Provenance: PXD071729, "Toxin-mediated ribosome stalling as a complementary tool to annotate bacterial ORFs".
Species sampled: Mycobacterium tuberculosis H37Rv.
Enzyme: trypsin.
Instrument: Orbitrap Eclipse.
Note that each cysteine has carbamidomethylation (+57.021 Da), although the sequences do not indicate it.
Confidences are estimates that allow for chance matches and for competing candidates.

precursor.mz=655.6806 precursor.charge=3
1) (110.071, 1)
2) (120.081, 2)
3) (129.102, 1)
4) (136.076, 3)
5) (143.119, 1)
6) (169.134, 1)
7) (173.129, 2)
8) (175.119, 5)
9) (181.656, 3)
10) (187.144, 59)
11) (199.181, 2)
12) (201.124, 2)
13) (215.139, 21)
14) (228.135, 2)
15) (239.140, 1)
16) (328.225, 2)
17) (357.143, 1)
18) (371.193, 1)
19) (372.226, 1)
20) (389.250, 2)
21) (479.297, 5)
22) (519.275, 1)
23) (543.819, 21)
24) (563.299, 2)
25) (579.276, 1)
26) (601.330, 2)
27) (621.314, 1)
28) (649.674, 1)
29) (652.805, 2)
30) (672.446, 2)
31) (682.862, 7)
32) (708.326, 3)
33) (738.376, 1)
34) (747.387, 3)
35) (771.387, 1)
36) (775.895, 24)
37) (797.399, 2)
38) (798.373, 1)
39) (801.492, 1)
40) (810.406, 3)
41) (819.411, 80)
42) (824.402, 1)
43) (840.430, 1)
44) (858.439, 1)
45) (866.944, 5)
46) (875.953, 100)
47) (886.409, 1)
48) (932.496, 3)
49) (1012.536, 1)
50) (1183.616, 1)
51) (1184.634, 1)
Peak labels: 136.076 = imm Y, 173.129 = LS-CO internal, 175.119 = y1, 187.144 = a2, 201.124 = LS internal, 215.139 = b2, 328.225 = b3, 372.226 = y3-NH3, 389.250 = y3, 479.297 = y8++, 543.819 = y9++, 649.674 = precursor-H2O+++, 672.446 = y6, 682.862 = y11++, 738.376 = y12-H2O++, 747.387 = y12++, 775.895 = y13++, 801.492 = y7, 810.406 = y14-H2O++, 819.411 = y14++, 866.944 = y15-H2O++, 875.953 = y15++, 932.496 = y16++, 1184.634 = y10-NH3
Proposed peptide: TLLSGEYDEREALVTIR
P(correct): 99%
Modified residues: none; Calculated mass: 1964.0215 Da; Error: -0.8 ppm; Cleavages seen: 12 of 16; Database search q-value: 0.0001; Protein match: Peptide chain release factor 2 (prfB, P9WHG1); Species: Mycobacterium tuberculosis; Neutral mass: 1964.020 Da; Stretches of unproven order: Y7-D8, A12-V14, T15-I16